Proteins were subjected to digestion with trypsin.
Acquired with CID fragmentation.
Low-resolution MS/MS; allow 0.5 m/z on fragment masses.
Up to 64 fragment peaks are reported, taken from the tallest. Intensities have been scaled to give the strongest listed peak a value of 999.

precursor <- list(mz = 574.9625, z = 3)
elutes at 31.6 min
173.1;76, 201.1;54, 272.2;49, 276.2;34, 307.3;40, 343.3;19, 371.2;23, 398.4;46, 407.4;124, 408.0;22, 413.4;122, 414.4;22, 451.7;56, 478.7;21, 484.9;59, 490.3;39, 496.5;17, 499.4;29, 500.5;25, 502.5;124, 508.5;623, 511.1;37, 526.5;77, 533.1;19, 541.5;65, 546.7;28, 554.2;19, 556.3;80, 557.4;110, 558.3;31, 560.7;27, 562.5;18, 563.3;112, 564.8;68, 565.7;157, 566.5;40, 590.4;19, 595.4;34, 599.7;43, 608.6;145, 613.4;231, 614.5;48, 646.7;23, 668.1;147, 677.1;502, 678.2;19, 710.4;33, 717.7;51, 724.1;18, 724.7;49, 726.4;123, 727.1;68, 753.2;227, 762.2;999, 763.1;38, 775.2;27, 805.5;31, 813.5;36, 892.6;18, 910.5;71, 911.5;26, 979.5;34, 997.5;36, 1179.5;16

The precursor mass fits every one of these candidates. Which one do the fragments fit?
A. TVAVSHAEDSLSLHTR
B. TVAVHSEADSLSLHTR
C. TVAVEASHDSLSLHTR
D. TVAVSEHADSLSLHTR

B, namely TVAVHSEADSLSLHTR. b and y ions matched: 22 for A, 25 for B, 22 for C and 21 for D.

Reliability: 0.99
Matched peaks:
272.2 b3
276.2 y2
307.3 y5++
371.2 b4
407.4 y7++
413.4 y3
414.4 y3 13C
499.4 b10++
502.5 y14-H2O+++
508.5 b5 or y14+++
526.5 y4
564.8 y10++
608.6 y11++
613.4 y5
614.5 y5 13C
668.1 y12-H2O++
677.1 y12++
726.4 y6 or y13++
753.2 y14-H2O++
762.2 y14++
775.2 b15++
813.5 y7
910.5 b9
911.5 b9 13C
979.5 b10-H2O
997.5 b10